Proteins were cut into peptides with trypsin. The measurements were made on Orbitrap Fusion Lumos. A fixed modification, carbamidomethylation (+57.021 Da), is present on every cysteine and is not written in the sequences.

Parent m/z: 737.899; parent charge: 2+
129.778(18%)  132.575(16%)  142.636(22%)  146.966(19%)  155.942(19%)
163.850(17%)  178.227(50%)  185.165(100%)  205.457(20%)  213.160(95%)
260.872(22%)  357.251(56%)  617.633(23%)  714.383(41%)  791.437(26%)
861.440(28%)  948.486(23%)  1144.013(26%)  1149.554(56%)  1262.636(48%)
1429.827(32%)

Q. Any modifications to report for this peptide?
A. None.

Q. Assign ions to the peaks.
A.
y3 +PLK 357.251
y6 +NNE 714.383
y7 +F 861.440
y8 +S 948.486
y10 +SN 1149.554
y11 +I 1262.636
b2 +LV 213.160
a2 185.165

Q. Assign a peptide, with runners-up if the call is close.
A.
- LVISNSFNNEPLK (confidence 0.99)